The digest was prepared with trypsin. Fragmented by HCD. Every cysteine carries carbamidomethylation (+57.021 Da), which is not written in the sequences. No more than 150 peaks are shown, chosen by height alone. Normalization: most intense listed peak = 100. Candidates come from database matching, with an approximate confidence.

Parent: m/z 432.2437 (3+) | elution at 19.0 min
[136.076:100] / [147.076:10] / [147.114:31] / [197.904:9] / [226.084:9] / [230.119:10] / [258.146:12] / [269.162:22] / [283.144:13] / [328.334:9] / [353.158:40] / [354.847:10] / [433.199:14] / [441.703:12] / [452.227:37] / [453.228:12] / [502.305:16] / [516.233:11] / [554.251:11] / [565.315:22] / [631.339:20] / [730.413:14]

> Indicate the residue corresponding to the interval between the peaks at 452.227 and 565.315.
The gap amounts to 113.088; the matching residue is leucine or isoleucine (L/I) at residue mass 113.084.

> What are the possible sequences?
{"TNHVIVENIQK": "near certain, 99%"}

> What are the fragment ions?
* 147.114 = y1
* 258.146 = y2-NH3
* 353.158 = b3
* 452.227 = b4
* 453.228 = b4 isotope
* 502.305 = y4
* 565.315 = b5
* 631.339 = y5
* 730.413 = y6

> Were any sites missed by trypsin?
No site was missed.

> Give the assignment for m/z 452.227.
What appears at m/z 452.227 is b4, namely the first 4 residues (TNHV), charge 1+.

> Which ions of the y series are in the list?
y1, y4, y5 and y6.